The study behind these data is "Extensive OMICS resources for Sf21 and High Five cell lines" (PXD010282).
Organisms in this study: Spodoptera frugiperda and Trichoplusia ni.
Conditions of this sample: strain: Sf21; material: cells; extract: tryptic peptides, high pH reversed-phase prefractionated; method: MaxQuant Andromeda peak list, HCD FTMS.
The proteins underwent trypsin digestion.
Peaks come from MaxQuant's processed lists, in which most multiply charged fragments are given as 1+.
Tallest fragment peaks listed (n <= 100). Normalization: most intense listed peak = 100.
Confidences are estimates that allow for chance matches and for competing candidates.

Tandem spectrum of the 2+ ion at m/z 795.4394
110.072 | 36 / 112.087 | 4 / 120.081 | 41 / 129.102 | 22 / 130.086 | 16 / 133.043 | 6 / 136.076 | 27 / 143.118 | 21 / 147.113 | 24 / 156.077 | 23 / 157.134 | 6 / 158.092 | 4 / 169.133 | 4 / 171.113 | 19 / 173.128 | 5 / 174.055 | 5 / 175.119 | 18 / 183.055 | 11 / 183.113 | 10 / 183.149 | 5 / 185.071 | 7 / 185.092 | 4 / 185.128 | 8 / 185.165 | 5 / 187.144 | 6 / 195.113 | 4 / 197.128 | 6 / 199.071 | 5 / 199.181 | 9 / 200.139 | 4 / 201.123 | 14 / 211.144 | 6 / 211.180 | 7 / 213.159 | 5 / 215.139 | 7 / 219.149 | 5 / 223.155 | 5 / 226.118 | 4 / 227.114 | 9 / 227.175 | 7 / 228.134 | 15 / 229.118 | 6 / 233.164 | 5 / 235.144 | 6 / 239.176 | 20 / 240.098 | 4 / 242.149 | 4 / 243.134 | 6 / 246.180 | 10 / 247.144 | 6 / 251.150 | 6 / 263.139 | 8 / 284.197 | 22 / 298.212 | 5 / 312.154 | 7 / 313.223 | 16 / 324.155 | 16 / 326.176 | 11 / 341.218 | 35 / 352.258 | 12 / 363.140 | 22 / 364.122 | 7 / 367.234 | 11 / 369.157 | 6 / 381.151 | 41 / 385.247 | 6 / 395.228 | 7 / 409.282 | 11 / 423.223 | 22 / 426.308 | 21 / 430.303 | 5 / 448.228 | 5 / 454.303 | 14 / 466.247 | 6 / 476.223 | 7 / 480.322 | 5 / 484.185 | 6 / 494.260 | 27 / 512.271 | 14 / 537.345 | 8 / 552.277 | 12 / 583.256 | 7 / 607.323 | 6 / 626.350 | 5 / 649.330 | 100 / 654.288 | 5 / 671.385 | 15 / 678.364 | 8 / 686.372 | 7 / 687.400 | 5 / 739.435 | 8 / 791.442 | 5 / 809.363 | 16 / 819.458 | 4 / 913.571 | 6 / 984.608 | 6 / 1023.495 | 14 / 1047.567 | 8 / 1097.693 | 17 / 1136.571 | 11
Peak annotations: 156.077 -> y_1, 227.114 -> y_2, 552.277 -> y_5, 649.330 -> y_6, 809.363 -> y_7, 1023.495 -> y_9, 1136.571 -> y_10, 171.113 -> b_2, 284.197 -> b_3, 341.218 -> b_4, 454.303 -> b_5, 143.118 -> a_2, 313.223 -> a_4, 426.308 -> a_5, 324.155 -> internal-PPE, 385.247 -> internal-GLLT, 423.223 -> internal-PPEV, 484.185 -> internal-C(+57.02)PPE, 494.260 -> internal-PPEVA, 110.072 -> immonium H, 133.043 -> immonium C(cam)
ID: GIIGLLTLC(+57.02)PPEVAH
Chance of being right: 99%
Modified residues: carbamidomethylation on C9
Calculated mass: 1588.8647 Da
Error: -0.3 ppm
Bond coverage: 10 of 14
Specificity: one end was not made by the enzyme
Residues the ladder does not order: G1-I2, T7-L8, P11-V13